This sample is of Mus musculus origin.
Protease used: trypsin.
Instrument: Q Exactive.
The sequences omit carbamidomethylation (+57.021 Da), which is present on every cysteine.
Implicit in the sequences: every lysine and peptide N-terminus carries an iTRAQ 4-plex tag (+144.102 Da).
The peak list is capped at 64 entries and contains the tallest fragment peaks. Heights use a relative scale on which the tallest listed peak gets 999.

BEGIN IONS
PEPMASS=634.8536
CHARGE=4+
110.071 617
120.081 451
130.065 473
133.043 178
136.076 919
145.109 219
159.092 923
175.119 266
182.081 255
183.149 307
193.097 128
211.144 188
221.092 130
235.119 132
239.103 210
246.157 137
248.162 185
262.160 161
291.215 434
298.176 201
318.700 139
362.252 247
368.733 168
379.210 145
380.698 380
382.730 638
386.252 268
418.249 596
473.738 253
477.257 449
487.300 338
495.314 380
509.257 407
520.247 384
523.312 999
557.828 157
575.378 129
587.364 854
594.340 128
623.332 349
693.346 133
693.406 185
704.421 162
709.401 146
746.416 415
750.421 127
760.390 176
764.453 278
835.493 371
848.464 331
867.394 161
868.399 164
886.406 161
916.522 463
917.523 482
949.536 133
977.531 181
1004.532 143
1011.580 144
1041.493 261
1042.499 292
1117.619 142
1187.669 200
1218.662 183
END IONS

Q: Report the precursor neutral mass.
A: Taking the proton mass 1.00728 off the m/z and then multiplying by 4 gives 2535.385 Da.

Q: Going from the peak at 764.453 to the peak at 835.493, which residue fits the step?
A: The two peaks differ by 71.040; this matches alanine (A), residue mass 71.037.

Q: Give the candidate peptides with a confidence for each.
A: LQHIQAPLSWTLVRPHIYGY
Assignment confidence: very strong, 99%

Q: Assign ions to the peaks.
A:
- y1 +Y, 182.081
- y2 +G, 239.103
- y8, 1004.532
- y9 +L, 1117.619
- y10 +T, 1218.662
- b2 +LQ, 386.252
- b3 +H, 523.312
- b3^2, 262.160
- b4^2 +I, 318.700
- b5 +Q, 764.453
- b5^2, 382.730
- b6 +A, 835.493
- b6^2, 418.249
- b16^2, 1011.580
- y2-H2O, 221.092
- b9-H2O^2, 557.828
- a3, 495.314
- PLS internal, 298.176
- QHI internal, 379.210
- imm H, 110.071
- imm Y, 136.076
- imm W, 159.092
- whole tag, 145.109

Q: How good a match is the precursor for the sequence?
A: Error -0.8 ppm vs. calculated m/z 634.8541.

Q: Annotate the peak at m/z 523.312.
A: m/z 523.312: b3, the first 3 residues (LQH), charge 1+.